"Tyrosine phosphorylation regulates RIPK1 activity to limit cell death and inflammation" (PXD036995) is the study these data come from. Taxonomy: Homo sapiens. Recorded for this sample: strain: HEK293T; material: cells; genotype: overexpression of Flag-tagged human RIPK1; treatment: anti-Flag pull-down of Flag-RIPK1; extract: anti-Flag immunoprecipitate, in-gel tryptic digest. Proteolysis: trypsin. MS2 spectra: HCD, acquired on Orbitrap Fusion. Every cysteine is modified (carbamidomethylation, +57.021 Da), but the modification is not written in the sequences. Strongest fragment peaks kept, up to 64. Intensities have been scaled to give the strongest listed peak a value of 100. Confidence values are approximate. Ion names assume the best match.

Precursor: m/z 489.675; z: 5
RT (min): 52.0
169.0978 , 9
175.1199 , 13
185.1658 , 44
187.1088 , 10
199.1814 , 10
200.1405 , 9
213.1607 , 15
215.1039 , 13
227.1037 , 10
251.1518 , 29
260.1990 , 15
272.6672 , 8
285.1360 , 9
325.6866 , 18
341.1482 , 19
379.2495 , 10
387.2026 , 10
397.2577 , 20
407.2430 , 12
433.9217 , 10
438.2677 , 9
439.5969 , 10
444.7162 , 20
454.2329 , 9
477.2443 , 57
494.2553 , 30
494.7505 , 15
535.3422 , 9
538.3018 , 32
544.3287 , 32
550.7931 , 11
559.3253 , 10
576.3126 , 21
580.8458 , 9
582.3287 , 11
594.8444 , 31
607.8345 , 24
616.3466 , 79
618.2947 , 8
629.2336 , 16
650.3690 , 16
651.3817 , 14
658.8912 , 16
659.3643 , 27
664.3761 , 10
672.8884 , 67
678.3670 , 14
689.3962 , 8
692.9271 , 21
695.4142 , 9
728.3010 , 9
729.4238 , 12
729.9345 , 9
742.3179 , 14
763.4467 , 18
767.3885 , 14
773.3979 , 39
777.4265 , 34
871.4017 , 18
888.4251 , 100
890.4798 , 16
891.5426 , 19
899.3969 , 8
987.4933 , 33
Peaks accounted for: 185.1658 (internal-VI-CO) | 187.1088 (internal-VD-CO) | 213.1607 (internal-VI) | 215.1039 (internal-VD) | 227.1037 (internal-PE) | 251.1518 (internal-IH) | 260.1990 (y(2)) | 272.6672 (y(4)++) | 285.1360 (internal-FH) | 325.6866 (b(6)++) | 341.1482 (internal-PEN) | 379.2495 (y(3)-H2O) | 387.2026 (y(6)++) | 397.2577 (y(3)) | 407.2430 (b(4)) | 444.7162 (y(7)++) | 454.2329 (internal-PENI) | 494.2553 (y(8)++) | 535.3422 (b(5)) | 544.3287 (y(4)) | 550.7931 (y(9)++) | 559.3253 (b(10)++) | 607.8345 (b(11)-NH3++) | 616.3466 (b(11)++) | 650.3690 (b(6)) | 664.3761 (b(12)-NH3++) | 672.8884 (b(12)++) | 763.4467 (b(7)) | 773.3979 (y(6)) | 871.4017 (y(7)-NH3) | 888.4251 (y(7)) | 891.5426 (b(8)) | 987.4933 (y(8))
Putative peptide: GVIHKDLKPENILVDNDFHIK, secure
Calculated monoisotopic mass: 2443.3223 Da
Share of listed intensity explained: 61%
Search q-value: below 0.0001
Protein match: Receptor-interacting serine/threonine-protein kinase 1 (RIPK1, Q13546)
Protein positions: 133-153